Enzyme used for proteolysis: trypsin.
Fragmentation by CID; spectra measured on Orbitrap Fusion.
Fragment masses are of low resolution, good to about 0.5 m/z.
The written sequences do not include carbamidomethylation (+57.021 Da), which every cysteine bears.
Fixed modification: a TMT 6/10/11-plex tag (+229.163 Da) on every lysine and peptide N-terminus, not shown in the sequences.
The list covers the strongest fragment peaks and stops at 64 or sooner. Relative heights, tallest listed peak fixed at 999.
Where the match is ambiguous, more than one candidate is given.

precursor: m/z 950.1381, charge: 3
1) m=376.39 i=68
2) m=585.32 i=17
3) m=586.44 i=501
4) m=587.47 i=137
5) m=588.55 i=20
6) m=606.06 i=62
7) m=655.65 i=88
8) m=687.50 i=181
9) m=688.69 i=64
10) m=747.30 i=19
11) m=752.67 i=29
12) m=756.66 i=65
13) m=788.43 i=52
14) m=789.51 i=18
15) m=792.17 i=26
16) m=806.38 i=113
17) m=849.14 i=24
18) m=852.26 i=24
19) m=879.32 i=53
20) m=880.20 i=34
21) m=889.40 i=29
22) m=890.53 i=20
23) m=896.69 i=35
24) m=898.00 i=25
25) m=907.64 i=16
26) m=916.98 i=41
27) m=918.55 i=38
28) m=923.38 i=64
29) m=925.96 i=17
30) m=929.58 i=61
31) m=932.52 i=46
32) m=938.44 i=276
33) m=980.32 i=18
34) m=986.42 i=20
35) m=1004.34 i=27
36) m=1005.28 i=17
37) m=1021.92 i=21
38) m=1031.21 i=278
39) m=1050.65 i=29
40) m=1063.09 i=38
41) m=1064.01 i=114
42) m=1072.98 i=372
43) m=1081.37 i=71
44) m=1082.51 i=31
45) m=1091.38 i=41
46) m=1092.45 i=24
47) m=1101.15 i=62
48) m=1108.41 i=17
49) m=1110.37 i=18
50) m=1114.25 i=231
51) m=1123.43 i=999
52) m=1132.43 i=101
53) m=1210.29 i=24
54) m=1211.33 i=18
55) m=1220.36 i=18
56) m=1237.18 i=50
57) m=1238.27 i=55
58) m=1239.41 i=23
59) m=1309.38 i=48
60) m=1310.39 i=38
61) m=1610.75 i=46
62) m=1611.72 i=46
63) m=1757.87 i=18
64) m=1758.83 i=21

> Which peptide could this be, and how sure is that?
M[+15.9949]QEAM[+15.9949]TQEVSDVFSDTTTPIK
Assignment confidence: very strong

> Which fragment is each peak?
376.39: y1+, 586.44: y3+, 587.47: y3+ isotope, 655.65: b9++, 687.50: y4+, 688.69: y4+ isotope, 788.43: y5+, 789.51: y5+ isotope, 852.26: b5+, 879.32: b13++, 889.40: y6+, 890.53: y6+ isotope, 1004.34: y7+, 1005.28: y7+ isotope, 1021.92: b16-H2O++, 1031.21: b16++, 1064.01: y17-NH3++ or y17-H2O++, 1072.98: y17++, 1091.38: y8+, 1092.45: y8+ isotope, 1123.43: b18-H2O++, 1132.43: b18++, 1210.29: b8+, 1211.33: b8+ isotope, 1309.38: b9+, 1310.39: b9+ isotope, 1610.75: b12+, 1611.72: b12+ isotope, 1757.87: b13+, 1758.83: b13+ isotope

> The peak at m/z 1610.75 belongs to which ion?
The signal at m/z 1610.75 is annotated b12+: the first 12 residues (MQEAMTQEVSDV), charge 1+.

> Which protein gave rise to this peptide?
Vinculin (VCL, P18206), residues 587 to 607.

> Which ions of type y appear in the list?
y1, y3, y4, y5, y6, y7, y8 and y17.

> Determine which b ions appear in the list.
b5, b8, b9, b12, b13, b16 and b18.